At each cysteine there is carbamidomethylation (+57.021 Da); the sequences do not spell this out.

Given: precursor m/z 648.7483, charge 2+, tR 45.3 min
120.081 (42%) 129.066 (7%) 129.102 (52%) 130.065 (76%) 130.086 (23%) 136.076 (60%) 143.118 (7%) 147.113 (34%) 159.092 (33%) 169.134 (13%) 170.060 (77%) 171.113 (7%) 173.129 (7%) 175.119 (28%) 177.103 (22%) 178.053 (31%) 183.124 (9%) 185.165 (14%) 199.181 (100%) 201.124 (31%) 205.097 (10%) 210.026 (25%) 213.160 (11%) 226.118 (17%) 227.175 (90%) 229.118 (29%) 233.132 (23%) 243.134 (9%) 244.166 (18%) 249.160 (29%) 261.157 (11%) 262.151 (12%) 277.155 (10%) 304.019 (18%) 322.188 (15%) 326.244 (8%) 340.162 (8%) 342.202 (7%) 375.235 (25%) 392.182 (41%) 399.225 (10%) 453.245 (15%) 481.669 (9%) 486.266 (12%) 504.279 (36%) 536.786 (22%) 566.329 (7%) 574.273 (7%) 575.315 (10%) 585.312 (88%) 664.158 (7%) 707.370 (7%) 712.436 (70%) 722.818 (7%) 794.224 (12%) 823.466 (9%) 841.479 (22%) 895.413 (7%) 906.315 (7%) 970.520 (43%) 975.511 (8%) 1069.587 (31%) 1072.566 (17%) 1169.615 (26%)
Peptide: GFWYDAEISR plus an iron(III) ion in place of three protons (+52.911 Da), site not determined (confidence 0.75); or another sequence or form (confidence 0.25)
Precursor neutral mass: 1295.482 Da
Marked peaks:
F immonium: 120.081
Y immonium: 136.076
W immonium: 159.092
y1: 175.119
a2: 177.103
b2: 205.097
y2: 262.151
y3: 375.235
y4-H2O: 486.266
y4: 504.279
y5: 575.315
y7: 906.315

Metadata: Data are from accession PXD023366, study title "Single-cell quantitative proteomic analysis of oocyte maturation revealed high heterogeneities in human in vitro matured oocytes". The sample was obtained from Homo sapiens. Sample conditions: material: oocyte (single cell); time: germinal vesicle stage; treatment: none (immature). Proteolysis: trypsin. Setup: Q Exactive HF, HCD.